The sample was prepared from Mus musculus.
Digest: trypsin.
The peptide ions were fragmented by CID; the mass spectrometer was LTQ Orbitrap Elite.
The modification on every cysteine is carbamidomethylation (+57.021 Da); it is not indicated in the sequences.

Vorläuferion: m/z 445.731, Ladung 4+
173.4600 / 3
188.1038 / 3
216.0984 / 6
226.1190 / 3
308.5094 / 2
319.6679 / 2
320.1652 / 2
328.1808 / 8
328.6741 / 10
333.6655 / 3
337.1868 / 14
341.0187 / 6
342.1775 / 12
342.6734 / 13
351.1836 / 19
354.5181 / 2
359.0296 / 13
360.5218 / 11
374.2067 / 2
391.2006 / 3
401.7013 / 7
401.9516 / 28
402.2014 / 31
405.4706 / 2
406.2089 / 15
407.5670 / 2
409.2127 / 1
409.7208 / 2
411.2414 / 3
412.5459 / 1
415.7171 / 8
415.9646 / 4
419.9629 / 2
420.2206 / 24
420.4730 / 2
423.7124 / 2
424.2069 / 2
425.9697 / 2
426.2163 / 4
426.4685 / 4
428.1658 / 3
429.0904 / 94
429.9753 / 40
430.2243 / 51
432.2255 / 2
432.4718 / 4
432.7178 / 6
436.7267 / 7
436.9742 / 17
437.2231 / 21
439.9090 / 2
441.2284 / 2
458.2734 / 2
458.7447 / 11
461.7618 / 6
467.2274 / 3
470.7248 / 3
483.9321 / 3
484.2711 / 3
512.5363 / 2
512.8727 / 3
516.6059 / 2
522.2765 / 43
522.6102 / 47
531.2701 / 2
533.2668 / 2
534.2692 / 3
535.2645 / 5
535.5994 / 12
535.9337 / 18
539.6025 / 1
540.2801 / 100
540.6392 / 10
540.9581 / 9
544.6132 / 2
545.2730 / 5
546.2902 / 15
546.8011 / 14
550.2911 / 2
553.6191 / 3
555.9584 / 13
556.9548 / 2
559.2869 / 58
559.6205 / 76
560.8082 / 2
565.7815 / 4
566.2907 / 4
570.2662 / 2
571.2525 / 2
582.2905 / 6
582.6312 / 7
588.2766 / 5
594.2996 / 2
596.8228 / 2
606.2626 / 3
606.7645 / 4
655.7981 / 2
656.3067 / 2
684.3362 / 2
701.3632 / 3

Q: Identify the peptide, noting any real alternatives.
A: NTDRTIYVRDPTSNK
Certainty: confident
Not ruled out: none

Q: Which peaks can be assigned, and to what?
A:
188.1038,a2
216.0984,b2
342.1775,b6-H2O 2+
342.6734,b6-NH3 2+
351.1836,b6 2+
360.5218,y9 3+
409.2127,y7 2+
423.7124,b7-H2O 2+
424.2069,b7-NH3 2+
432.7178,b7 2+
441.2284,precursor-H2O 4+
458.7447,y8 2+
483.9321,y12 3+
484.2711,y12 3+ iso1
522.2765,y13 3+
522.6102,y13 3+ iso1
531.2701,y9-H2O 2+
534.2692,internal YVRD
540.2801,y9 2+
545.2730,b14 3+
546.2902,y5
555.9584,y14 3+
570.2662,b5-H2O
571.2525,b5-NH3
588.2766,b5
596.8228,y10 2+
684.3362,b6-NH3
701.3632,b6

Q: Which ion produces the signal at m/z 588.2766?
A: For m/z 588.2766, the assignment is b5: the first 5 residues (NTDRT), charge 1+.

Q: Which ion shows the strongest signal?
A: Ion: y9 2+. m/z: 540.2801. Corresponds to the last 9 residues (YVRDPTSNK), charge 2+.